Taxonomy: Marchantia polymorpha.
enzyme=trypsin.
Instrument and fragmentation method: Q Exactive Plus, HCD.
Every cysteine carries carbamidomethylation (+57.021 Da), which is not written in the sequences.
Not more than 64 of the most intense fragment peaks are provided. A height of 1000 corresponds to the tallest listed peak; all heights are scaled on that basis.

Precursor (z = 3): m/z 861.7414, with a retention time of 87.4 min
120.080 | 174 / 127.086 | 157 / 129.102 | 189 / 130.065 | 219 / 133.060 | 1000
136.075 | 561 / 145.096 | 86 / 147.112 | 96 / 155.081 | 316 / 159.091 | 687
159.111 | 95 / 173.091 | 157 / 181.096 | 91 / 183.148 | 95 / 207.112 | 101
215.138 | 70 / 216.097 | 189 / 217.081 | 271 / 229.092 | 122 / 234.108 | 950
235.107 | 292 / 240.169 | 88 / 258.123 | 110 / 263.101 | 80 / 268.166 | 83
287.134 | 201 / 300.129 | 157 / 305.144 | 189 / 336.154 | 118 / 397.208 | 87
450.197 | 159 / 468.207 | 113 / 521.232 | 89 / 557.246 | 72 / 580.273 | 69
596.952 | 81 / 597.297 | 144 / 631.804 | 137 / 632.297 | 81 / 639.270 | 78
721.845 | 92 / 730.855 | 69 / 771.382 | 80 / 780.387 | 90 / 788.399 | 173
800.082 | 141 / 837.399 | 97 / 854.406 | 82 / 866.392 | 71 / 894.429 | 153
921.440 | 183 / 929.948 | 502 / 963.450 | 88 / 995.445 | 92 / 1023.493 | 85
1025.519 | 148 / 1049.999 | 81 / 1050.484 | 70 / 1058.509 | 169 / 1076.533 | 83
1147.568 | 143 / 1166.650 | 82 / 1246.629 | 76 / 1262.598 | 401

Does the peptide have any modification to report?
No, there is none to report.

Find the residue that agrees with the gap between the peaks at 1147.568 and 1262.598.
Between the peaks lies a gap of 115.030, matching aspartate (D), for which the residue mass is 115.027.

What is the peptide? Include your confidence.
GPIENLSDHLADPTVNNAWAYATN
Confidence: 99%
Lower-ranked matches: -

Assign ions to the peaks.
133.06 is y1, 234.11 is y2, 305.14 is y3, 468.21 is y4, 155.08 is b2, 268.17 is b3, 397.21 is b4, 963.45 is b9, 1076.53 is b10, 1147.57 is b11, 1262.60 is b12, 631.80 is b12^2, 730.86 is b14^2, 780.39 is b15^2, 894.43 is b17^2, 929.95 is b18^2, 1058.51 is b20^2, 216.10 is y2-H2O, 217.08 is y2-NH3, 287.13 is y3-H2O, 450.20 is y4-H2O, 521.23 is y5-H2O, 721.85 is b14-H2O^2, 771.38 is b15-H2O^2, 921.44 is b18-NH3^2, 1050.00 is b20-NH3^2, 127.09 is a2, 240.17 is a3, 145.10 is internal AT-CO, 173.09 is internal AT, 207.11 is internal AY-CO, 229.09 is internal NN, 235.11 is internal AY, 258.12 is internal AW, 300.13 is internal NNA, 336.15 is internal YAT, 597.30 is internal PTVNNA, 136.08 is immonium Y, 159.09 is immonium W

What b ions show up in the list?
b2, b3, b4, b9, b10, b11, b12, b14, b15, b17, b18 and b20.